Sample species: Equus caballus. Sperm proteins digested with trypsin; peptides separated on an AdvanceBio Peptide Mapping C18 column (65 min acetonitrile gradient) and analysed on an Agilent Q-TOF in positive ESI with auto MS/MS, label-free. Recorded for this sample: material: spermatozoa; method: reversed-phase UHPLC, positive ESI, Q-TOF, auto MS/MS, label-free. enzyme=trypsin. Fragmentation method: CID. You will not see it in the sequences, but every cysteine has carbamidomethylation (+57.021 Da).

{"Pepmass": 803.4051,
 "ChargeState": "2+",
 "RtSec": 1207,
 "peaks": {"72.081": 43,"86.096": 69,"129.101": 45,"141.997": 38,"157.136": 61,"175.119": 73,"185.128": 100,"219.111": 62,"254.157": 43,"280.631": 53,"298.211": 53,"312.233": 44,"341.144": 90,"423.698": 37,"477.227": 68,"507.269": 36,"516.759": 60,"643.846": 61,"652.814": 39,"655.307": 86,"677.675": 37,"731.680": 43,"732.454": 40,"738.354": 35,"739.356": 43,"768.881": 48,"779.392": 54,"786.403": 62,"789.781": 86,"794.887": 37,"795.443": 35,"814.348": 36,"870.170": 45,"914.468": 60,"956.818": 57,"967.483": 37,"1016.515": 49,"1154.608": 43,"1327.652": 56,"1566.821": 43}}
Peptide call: LASYWAQPQDALSR
Estimated probability: 0.90
Monoisotopic mass: 1604.7947 Da; Mass error: +0.6 ppm; Intensity explained: 32%; Cleavages seen: 4 of 13; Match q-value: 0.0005; Order not fixed by the main ion series: L1-A2, S3-A6, P8-S13
Identified fragments: 86.096 is imm. L/I | 157.136 is a2 | 175.119 is y1 | 185.128 is b2 | 341.144 is int(PQD) | 738.354 is y13-NH3²⁺ | 786.403 is y7 | 794.887 is parent-NH3²⁺ | 914.468 is y8 | 967.483 is y9-H2O | 1327.652 is b12-NH3